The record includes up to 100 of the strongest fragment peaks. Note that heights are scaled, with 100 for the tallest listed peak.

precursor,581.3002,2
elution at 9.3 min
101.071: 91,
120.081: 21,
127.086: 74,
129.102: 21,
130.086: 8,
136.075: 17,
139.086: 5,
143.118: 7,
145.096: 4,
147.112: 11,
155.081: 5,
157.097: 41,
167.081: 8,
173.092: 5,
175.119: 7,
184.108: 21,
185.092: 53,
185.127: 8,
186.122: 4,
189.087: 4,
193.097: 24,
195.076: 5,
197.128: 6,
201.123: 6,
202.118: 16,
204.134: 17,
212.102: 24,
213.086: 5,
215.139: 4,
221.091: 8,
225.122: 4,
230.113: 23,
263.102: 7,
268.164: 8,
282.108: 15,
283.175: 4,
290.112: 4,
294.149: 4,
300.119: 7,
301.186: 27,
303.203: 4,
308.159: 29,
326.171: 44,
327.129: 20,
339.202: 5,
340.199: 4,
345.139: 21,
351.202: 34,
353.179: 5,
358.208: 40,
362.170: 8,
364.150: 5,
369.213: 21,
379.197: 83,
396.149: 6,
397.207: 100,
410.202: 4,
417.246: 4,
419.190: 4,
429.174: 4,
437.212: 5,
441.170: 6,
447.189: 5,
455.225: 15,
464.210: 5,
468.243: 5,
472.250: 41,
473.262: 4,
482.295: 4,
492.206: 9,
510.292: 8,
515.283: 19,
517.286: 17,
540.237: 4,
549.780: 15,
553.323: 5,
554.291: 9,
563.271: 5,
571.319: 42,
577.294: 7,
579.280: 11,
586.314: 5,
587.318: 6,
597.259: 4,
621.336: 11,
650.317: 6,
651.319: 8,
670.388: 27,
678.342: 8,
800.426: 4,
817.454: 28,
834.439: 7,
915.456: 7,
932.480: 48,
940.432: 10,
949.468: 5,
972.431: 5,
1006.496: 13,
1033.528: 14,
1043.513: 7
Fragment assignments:
* 101.071 = a1
* 932.480 = y9
* 571.319 = y6
* 472.250 = y5
* 358.208 = y4
* 817.454 = y8
* 301.186 = y3
* 670.388 = y7
* 212.102 = b2-H2O
* 230.113 = b2
* 345.139 = b3
* 120.081 = Imm-F
* 129.102 = y1-H2O
* 327.129 = b3-H2O
* 204.134 = y2
* 202.118 = a2
* 455.225 = y5-NH3
* 1033.528 = y10
* 147.112 = y1
* 492.206 = b4
* 554.291 = y6-NH3
* 362.170 = internal-DFV
* 130.086 = y1-NH3
* 915.456 = y9-NH3
* 364.150 = internal-TDF
* 464.210 = a4
* 283.175 = y3-H2O
* 186.122 = y2-H2O
* 340.199 = y4-H2O
* 800.426 = y8-NH3
Putative peptide: (+57.02)-ATDFVVNGPGK, probability 85%
Mods: carbamidomethylation on the N-terminus; Calculated mass: 1160.5826 Da; Precursor error: +2.8 ppm; Backbone bonds with an ion: 10 of 10; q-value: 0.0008; Protein: Isocitrate dehydrogenase [NADP], mitochondrial (idhM, Q75JR2); Location: 164-174; Organism: Dictyostelium discoideum; Order taken from the database: none

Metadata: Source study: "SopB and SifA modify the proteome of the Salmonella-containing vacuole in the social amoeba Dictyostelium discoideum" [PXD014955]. Species listed for the study: Dictyostelium discoideum and Salmonella enterica subsp. enterica serovar Typhimurium str. 14028S. Sample conditions: fraction: gel slice 6. Enzyme: trypsin. Precursors were fragmented using HCD; instrument: Q Exactive.